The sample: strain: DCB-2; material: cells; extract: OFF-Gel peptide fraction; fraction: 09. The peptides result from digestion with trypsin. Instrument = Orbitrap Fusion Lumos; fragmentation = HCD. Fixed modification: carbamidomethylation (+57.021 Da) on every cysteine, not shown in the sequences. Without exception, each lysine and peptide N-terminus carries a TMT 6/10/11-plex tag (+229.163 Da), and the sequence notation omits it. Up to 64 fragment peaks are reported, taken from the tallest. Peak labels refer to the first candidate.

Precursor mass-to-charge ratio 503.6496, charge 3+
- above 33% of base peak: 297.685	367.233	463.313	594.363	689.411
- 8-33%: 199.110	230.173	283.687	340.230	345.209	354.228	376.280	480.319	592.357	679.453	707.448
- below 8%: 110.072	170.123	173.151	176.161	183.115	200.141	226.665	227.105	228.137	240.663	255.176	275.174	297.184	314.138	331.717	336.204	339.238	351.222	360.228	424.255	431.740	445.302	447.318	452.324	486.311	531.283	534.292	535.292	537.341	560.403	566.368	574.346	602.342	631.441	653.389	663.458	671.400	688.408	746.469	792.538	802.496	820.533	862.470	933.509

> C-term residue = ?
Lysine, symbol K.

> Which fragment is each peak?
376.280 = y1 +K | 463.313 = y2 +S | 592.357 = y3 +E | 689.411 = y4 +P | 345.209 = y4^2+ | 802.496 = y5 +I | 367.233 = b1 +H | 480.319 = b2 +I | 240.663 = b2^2+ | 594.363 = b3 +N | 297.685 = b3^2+ | 707.448 = b4 +I | 354.228 = b4^2+ | 820.533 = b5 +I | 445.302 = y2-H2O | 574.346 = y3-H2O | 671.400 = y4-H2O | 336.204 = y4-H2O^2+ | 339.238 = a1 | 452.324 = a2 | 566.368 = a3 | 679.453 = a4 | 792.538 = a5 | 199.110 = internal PE-CO | 200.141 = internal IN-CO | 227.105 = internal PE | 228.137 = internal IN | 314.138 = internal PES | 110.072 = imm(H) | 230.173 = intact tag

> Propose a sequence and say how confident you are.
HINIIPESK [almost certain]

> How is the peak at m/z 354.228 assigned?
The peak at m/z 354.228 is b4^2+: the first 4 residues (HINI), charge 2+.

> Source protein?
REase associating with pPIWI RE domain-containing protein (Dhaf_0645, B8FVS4), residues 334 to 342.